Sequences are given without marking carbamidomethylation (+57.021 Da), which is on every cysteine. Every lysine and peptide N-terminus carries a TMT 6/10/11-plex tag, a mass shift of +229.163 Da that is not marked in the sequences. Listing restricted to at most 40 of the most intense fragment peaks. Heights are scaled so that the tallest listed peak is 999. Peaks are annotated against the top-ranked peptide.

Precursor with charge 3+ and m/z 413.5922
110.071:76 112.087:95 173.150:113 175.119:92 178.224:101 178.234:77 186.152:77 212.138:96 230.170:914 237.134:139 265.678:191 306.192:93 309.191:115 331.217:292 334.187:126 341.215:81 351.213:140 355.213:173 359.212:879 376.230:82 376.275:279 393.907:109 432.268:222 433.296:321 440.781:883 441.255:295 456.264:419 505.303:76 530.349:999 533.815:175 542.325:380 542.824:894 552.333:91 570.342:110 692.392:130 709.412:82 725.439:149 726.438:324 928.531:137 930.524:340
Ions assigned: 376.275 (y1 +K), 433.296 (y2 +G), 530.349 (y3 +P), 265.678 (y3^2), 440.781 (y6^2 +PPR), 359.212 (b1 +E), 456.264 (b2 +P), 709.412 (b4 +PR), 355.213 (b4^2), 432.268 (y6-NH3^2), 692.392 (b4-NH3), 331.217 (a1), 351.213 (int(PPR)), 112.087 (Imm-R-NH3), 230.170 (intact tag)
Plausible peptides:
1) EPPRPGK: 0.95
Theoretical neutral mass: 1237.7549 Da | Mass error: -0.1 ppm | Bonds covered: 5 of 6 | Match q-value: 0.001

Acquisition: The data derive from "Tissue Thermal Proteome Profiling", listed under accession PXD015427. Source species: Rattus norvegicus. Cleavage enzyme: trypsin. Fragment spectra were generated by HCD and measured on Q Exactive.